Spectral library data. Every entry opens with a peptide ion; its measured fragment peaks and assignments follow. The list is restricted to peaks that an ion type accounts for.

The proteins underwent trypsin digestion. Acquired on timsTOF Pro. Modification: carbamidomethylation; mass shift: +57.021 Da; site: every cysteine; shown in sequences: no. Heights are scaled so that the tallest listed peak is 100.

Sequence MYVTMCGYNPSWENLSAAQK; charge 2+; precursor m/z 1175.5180
346.207 ; intensité 2 y3+,
394.180 ; intensité 1 b3+,
417.246 ; intensité 2 y4+,
495.162 ; intensité 1 internal CGYN,
495.227 ; intensité 2 b4+,
504.277 ; intensité 6 y5+,
598.272 ; intensité 2 a5+,
608.257 ; intensité 2 b5-H2O+,
617.360 ; intensité 1 y6+,
626.263 ; intensité 3 b5+,
731.404 ; intensité 4 y7+,
786.294 ; intensité 6 b6+,
843.323 ; intensité 2 b7+,
860.448 ; intensité 6 y8+,
862.894 ; intensité 1 y15++,
988.367 ; intensité 2 b8-H2O+,
1006.375 ; intensité 2 b8+,
1102.403 ; intensité 2 b9-H2O+,
1120.418 ; intensité 8 b9+,
1230.606 ; intensité 14 y11+,
1344.651 ; intensité 3 y12+,
1564.737 ; intensité 2 y14+,
1855.796 ; intensité 2 y16+,
1956.852 ; intensité 4 y17+,
2055.925 ; intensité 4 y18+,
2350.021 ; intensité 100 precursor+
Posterior probability: 0.99

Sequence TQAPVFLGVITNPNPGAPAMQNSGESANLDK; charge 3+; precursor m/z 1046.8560
329.179 ; intensité 3 internal ITN,
437.213 ; intensité 4 internal PNPGA,
489.264 ; intensité 4 y4+,
497.270 ; intensité 7 b5+,
560.305 ; intensité 3 y5+,
644.336 ; intensité 9 b6+,
647.334 ; intensité 3 y6+,
739.407 ; intensité 6 b7-H2O+,
757.419 ; intensité 16 b7+,
814.442 ; intensité 4 b8+,
885.522 ; intensité 2 a9+,
895.510 ; intensité 3 b9-H2O+,
913.508 ; intensité 34 b9+,
920.430 ; intensité 5 y9+,
1034.471 ; intensité 6 y10+,
1127.648 ; intensité 3 b11+,
1162.539 ; intensité 7 y11+,
1223.677 ; intensité 2 b12-H2O+,
1241.687 ; intensité 6 b12+,
1435.744 ; intensité 4 b14-NH3+,
1452.786 ; intensité 11 b14+,
1461.659 ; intensité 100 y14+,
1532.693 ; intensité 12 y15+,
1588.834 ; intensité 6 b16-H2O+,
1660.867 ; intensité 7 b17-NH3+,
1677.889 ; intensité 7 b17+,
1686.773 ; intensité 54 y17+,
1800.820 ; intensité 4 y18+,
1880.840 ; intensité 6 y19-NH3+,
1897.870 ; intensité 50 y19+,
2011.908 ; intensité 21 y20+,
2112.959 ; intensité 24 y21+,
2226.036 ; intensité 23 y22+,
2382.131 ; intensité 11 y24+,
2642.296 ; intensité 5 y26+,
2838.407 ; intensité 10 y28+
Posterior probability: 0.99